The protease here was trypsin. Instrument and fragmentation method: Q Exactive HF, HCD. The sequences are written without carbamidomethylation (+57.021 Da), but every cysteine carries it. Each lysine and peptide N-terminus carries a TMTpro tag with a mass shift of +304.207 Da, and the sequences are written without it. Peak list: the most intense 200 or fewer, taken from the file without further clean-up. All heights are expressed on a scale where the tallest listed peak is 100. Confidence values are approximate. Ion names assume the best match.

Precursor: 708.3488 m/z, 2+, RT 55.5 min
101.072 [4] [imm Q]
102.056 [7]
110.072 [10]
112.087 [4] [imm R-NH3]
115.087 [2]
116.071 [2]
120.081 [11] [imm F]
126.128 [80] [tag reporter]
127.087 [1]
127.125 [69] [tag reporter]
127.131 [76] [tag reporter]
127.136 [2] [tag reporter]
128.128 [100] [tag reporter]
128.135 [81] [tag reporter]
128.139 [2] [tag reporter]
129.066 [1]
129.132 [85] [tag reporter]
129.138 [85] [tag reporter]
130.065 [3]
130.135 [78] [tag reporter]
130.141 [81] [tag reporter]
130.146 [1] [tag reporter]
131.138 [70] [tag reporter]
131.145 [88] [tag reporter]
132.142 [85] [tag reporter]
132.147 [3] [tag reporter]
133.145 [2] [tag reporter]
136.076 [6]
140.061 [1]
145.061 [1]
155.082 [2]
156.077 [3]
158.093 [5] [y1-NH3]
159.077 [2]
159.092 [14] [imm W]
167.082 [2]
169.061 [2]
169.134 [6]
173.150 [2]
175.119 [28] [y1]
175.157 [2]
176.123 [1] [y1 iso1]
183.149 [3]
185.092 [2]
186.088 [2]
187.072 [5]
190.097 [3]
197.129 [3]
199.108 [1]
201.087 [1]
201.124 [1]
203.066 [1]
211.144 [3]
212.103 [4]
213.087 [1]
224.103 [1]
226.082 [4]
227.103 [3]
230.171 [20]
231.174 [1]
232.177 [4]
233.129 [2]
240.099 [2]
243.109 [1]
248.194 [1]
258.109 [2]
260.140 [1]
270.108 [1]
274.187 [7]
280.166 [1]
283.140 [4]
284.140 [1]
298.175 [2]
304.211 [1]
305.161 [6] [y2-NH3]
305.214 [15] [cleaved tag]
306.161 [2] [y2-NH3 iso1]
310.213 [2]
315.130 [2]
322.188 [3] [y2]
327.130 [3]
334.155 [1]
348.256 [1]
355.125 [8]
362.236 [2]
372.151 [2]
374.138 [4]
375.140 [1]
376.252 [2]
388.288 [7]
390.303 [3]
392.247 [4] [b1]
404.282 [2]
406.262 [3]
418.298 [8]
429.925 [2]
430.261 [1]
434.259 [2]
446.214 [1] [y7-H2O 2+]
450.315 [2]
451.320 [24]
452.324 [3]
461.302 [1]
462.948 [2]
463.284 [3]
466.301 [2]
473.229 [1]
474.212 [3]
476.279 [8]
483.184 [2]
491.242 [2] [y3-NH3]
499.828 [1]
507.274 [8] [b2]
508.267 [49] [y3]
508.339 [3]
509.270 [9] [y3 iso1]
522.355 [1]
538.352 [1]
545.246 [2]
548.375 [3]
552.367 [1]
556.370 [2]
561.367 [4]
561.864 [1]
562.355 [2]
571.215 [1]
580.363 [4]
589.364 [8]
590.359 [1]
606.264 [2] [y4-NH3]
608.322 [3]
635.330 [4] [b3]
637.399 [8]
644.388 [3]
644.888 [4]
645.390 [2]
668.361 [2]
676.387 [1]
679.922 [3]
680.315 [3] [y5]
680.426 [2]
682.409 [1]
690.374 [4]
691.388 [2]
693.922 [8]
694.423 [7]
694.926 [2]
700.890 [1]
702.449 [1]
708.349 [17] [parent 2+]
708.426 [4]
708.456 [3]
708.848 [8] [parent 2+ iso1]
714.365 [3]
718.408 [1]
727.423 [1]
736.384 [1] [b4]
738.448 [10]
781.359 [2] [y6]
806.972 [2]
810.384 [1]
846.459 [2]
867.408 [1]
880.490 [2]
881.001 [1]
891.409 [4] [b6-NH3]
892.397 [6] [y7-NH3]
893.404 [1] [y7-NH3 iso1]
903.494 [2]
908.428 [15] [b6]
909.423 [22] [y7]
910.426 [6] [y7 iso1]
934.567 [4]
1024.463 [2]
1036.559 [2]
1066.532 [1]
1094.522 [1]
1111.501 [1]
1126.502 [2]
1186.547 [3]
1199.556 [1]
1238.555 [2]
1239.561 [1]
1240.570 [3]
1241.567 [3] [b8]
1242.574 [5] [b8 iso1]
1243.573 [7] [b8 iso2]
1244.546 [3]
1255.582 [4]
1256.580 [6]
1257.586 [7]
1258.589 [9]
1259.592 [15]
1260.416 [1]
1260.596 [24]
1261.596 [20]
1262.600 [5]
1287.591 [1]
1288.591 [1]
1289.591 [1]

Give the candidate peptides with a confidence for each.
SDQTGDWFR (prob. 99%)

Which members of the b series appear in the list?
b1, b2, b3, b4, b6 and b8.

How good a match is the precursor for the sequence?
The error is +2.0 ppm, given a calculated m/z of 708.3474.